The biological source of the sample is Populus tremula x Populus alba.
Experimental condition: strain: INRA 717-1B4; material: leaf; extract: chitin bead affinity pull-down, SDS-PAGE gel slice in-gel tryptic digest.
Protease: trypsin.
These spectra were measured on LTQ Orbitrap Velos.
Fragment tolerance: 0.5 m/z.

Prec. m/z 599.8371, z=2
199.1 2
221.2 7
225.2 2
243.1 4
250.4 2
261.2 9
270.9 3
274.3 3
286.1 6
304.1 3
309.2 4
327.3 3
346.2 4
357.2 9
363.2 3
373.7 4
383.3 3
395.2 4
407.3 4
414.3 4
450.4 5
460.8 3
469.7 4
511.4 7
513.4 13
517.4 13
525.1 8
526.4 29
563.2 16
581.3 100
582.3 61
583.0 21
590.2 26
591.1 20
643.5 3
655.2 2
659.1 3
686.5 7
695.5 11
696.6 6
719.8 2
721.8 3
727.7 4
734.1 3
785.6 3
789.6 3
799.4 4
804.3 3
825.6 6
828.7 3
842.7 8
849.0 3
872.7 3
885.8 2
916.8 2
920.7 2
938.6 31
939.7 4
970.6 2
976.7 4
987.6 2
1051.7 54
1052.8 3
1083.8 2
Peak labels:
| m/z | ion |
|---|---|
| 261.2 | y2 +IE |
| 686.5 | y6 |
| 785.6 | y7 +V |
| 842.7 | y8 +G |
| 970.6 | y10 +GA |
| 357.2 | b4 |
| 414.3 | b5 +G |
| 513.4 | b6 +V |
| 938.6 | b10 |
| 1051.7 | b11 +I |
| 243.1 | y2-H2O |
| 920.7 | b10-H2O |
| 939.7 | b10 M+1 |
Proposed peptide: [Formyl]-TVGAGVIQAIIE - probable, 90%
PTMs: formylation on the N-terminus | Calculated monoisotopic mass: 1197.6605 Da | Share of listed intensity explained: 25% | Residues the ladder does not order: T1-V2, G3-A4, I7-I10